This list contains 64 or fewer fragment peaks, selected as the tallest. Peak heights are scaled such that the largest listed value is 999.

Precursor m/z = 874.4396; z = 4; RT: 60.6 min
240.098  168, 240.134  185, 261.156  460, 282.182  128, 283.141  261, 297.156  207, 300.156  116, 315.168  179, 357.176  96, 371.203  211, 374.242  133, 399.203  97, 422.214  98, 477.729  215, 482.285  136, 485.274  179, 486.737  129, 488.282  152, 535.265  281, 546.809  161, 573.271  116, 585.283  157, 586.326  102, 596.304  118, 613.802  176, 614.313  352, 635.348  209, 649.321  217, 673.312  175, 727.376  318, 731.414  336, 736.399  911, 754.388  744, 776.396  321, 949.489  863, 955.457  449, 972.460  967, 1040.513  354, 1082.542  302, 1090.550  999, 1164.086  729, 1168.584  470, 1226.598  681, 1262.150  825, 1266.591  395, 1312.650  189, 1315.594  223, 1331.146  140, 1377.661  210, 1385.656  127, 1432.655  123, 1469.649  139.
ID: GLEGKEQETPVFTELSRENEEEKVTFNLNK
Probability: 99%
PTMs: none
Chemical formula: C151H240N40O55
Monoisotopic mass: 3493.7213 Da
Error: +2.3 ppm
Explained intensity: 59%
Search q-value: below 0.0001
Taxon: Mus musculus
Measured neutral mass: 3493.729 Da
Annotated peaks: 261.156 y2 | 374.242 y3 | 488.282 y4 | 635.348 y5 | 736.399 y6 | 482.285 y8^2 | 546.809 y9^2 | 1090.550 y18^2 | 727.376 y18^3 | 1164.086 y19^2 | 776.396 y19^3 | 1262.150 y21^2 | 1312.650 y22^2 | 300.156 b3 | 357.176 b4 | 485.274 b5 | 614.313 b6 | 972.460 b9 | 486.737 b9^2 | 535.265 b10^2 | 1168.584 b11 | 1266.591 b22^2 | 596.304 b6-H2O | 477.729 b9-H2O^2 | 649.321 b12-H2O^2 | 297.156 EGK-H2O internal | 315.168 EGK internal

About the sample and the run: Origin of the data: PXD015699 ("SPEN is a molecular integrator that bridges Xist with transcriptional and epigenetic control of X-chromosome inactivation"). In terms of species, the sample is from Mus musculus. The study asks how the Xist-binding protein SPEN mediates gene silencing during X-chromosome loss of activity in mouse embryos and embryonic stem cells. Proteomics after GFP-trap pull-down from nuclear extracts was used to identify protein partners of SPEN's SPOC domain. Conditions of this sample: material: nuclear extract; extract: GFP-trap immunoprecipitate. The digest was prepared with trypsin. Measured on Q Exactive HF-X (HCD).